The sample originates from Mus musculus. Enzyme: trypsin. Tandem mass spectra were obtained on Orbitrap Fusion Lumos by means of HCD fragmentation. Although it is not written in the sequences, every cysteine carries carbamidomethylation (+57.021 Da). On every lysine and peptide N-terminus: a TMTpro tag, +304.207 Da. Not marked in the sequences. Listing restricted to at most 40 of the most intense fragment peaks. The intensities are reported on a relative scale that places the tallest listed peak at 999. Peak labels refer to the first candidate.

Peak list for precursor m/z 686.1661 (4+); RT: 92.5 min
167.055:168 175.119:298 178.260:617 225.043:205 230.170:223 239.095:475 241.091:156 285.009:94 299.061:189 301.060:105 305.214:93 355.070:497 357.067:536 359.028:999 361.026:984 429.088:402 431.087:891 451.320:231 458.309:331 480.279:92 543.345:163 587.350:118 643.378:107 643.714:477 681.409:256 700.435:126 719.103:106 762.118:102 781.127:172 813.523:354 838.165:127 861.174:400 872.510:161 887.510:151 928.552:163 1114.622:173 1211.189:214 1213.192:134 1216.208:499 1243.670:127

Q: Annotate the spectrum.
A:
y1 +R: 175.119
y4 +GLI: 458.309
y5 +E: 587.350
y6 +I: 700.435
y7 +I: 813.523
y8 +D: 928.552
y9 +W: 1114.622
y10 +E: 1243.670
b6+++: 543.345
b8+++ +WD: 643.714
b9+++ +I: 681.409
b10+++ +I: 719.103
b11+++ +E: 762.118
b12+++ +G: 781.127
intact tag: 305.214

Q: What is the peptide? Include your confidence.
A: KVTKEEWDIIEGLIR
Confidence: near certain, 99%

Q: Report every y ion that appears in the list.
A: y1, y4, y5, y6, y7, y8, y9 and y10.

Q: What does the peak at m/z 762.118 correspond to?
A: Ion b11+++ is the peak at m/z 762.118: the first 11 residues (KVTKEEWDIIE), charge 3+.

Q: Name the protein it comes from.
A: 2,4-dienoyl-CoA reductase [(3E)-enoyl-CoA-producing], mitochondrial (Decr1, Q9CQ62), residues 316 to 330.